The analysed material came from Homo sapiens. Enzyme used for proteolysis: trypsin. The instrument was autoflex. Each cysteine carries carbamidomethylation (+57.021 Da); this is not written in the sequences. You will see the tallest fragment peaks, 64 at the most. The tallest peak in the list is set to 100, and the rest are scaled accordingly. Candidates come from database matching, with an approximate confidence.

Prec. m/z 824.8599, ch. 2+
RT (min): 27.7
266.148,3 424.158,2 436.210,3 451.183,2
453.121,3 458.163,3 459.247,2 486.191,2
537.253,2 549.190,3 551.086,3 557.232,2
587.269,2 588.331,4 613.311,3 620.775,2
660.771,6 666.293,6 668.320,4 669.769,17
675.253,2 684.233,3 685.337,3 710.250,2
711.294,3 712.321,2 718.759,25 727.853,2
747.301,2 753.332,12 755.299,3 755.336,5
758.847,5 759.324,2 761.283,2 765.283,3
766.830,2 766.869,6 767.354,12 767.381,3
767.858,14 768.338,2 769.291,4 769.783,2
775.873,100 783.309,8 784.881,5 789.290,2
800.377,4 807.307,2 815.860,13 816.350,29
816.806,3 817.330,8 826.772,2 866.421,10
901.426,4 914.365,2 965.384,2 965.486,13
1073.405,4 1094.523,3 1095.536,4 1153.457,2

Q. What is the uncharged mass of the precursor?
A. Using (m/z − 1.00728) × 2, the mass is 1647.705 Da.

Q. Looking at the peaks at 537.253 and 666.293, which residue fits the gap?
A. gap=129.040; residue=glutamate (E); residue mass=129.043

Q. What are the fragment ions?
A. y4 (436.210), y5 (537.253), y6 (666.293), y7 (753.332), y8 (866.421), y9 (965.486), y10 (1094.523), b4 (424.158), b6 (684.233), b7 (783.309), b7-H3PO4 (685.337), b7-H2O (765.283), precursor-H3PO4^2+ (775.873), precursor-H2O^2+ (815.860), precursor-NH3^2+ (816.350)

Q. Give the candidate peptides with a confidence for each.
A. KAGS[+79.9663]MEVLSETSSSR (confident)

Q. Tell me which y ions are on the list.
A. y4, y5, y6, y7, y8, y9 and y10.